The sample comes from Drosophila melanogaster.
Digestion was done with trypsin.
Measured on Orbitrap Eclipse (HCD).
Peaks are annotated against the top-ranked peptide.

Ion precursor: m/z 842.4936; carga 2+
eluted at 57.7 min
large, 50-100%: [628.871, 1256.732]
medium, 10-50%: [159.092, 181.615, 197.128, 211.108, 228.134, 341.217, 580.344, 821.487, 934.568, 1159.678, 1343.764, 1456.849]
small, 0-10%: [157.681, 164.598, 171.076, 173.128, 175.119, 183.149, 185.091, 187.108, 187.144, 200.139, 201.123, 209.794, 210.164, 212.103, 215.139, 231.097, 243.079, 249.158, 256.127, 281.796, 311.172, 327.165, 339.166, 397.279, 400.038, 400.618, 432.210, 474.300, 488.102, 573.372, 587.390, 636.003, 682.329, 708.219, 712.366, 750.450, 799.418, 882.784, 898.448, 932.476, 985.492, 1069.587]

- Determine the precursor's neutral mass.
  Using (m/z − 1.00728) × 2, the mass is 1682.973 Da.

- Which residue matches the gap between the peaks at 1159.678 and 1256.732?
  A difference of 97.054 is observed; it matches proline (P), residue mass 97.053.

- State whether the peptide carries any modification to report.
  Modifications to report: none.

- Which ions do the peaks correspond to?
  175.119 → y1
474.300 → y4
587.390 → y5
750.450 → y6
821.487 → y7
934.568 → y8
1159.678 → y10
580.344 → y10 2+
1256.732 → y11
628.871 → y11 2+
1343.764 → y12
1456.849 → y13
228.134 → b2
341.217 → b3
211.108 → b2-NH3
200.139 → a2
173.128 → internal-LS-CO
185.091 → internal-SP
201.123 → internal-LS

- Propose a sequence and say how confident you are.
  VQLSPPQLAYIVVTR
Reliability: confident, 99%

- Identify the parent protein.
  Protein piwi (piwi, Q9VKM1), residues 714 to 728.